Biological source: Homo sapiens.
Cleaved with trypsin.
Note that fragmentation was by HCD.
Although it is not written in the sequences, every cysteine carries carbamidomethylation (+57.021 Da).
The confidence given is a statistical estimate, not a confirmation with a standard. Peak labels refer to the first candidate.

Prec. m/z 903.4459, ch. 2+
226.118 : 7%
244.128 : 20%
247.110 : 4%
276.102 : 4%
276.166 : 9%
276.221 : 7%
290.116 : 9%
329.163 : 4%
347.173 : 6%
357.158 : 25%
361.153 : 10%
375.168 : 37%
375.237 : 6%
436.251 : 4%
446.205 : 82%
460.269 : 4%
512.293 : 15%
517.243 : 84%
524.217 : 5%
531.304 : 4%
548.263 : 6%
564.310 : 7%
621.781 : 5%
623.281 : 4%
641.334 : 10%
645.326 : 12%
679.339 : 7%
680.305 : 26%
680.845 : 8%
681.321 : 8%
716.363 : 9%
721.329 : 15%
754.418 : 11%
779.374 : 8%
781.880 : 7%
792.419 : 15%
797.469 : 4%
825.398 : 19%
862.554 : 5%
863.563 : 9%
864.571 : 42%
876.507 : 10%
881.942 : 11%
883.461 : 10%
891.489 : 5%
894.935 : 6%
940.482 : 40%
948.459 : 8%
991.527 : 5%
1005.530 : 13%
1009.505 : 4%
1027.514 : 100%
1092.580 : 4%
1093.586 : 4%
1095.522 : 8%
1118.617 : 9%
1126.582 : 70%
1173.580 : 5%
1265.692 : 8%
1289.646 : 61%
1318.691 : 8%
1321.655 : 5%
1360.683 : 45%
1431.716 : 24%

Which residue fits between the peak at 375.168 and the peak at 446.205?
Gap: 71.037 | Match: alanine (A) | Residue mass: 71.037

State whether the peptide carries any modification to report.
Yes, it bears carbamylation on the N-terminus.

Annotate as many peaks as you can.
276.166 = y2 +TR; 375.237 = y3 +V; 512.293 = y4 +H; 641.334 = y5 +E; 754.418 = y6 +L; 883.461 = y7 +E; 940.482 = y8 +G; 1027.514 = y9 +S; 1126.582 = y10 +V; 1289.646 = y11 +Y; 645.326 = y11²⁺; 1360.683 = y12 +A; 680.845 = y12²⁺; 1431.716 = y13 +A; 716.363 = y13²⁺; 781.880 = y14²⁺ +M; 825.398 = y15²⁺ +S; 244.128 = b2 +[Carbamyl]-IS; 375.168 = b3 +M; 446.205 = b4 +A; 517.243 = b5 +A; 680.305 = b6 +Y; 779.374 = b7 +V; 1009.505 = y9-H2O; 226.118 = b2-H2O; 357.158 = b3-H2O; 347.173 = a3; 894.935 = prec-NH3²⁺; 290.116 = internal SMA; 361.153 = internal SMAA

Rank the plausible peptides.
1. [Carbamyl]-ISMAAYVSGELEHVTR (0.99)

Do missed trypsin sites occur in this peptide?
None were missed.

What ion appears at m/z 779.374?
The peak at m/z 779.374 belongs to b7, i.e. the first 7 residues (ISMAAYV), charge 1+.

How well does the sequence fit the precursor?
The error is -0.3 ppm relative to the theoretical m/z of 903.4462.